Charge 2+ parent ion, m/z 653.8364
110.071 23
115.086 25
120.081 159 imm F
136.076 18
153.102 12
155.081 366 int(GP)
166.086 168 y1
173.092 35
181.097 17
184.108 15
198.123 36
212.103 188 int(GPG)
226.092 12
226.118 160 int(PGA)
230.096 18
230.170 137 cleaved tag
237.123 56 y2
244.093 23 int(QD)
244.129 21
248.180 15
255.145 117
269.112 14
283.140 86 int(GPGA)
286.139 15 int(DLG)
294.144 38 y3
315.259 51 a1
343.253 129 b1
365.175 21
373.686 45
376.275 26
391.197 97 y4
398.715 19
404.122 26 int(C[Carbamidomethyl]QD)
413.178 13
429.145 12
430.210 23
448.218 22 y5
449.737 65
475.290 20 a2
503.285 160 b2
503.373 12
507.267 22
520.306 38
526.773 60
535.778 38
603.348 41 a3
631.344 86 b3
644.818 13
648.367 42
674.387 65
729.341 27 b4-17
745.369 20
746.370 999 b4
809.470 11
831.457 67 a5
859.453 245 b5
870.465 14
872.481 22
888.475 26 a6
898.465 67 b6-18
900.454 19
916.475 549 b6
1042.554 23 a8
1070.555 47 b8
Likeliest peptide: [TMT6plex]-LC[Carbamidomethyl]QDLGPGAF (prob. 0.99)
Formula: C55[13C]4H92N13[15N]O17S
Error: -0.6 ppm
Explained intensity: 81%
Backbone bonds with an ion: 9 of 9
From protein: Alpha-2-antiplasmin (SERPINF2, P08697)
Neutral mass: 1305.658 Da
Peptide ends: one end was not made by the enzyme

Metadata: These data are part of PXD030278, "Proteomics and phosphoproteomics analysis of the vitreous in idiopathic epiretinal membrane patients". Sample species: Homo sapiens. The study characterizes the vitreous proteome and phosphoproteome of patients with idiopathic epiretinal membrane, compared with patients with idiopathic macular hole as controls, to find fibrosis-related biomarkers and therapeutic targets. Samples were TMT-labelled and pooled, with parallel reaction monitoring used for verification. The sample: material: vitreous humor. For digestion, trypsin was used. The peptide ions were fragmented by HCD; the mass spectrometer was Orbitrap Exploris 480.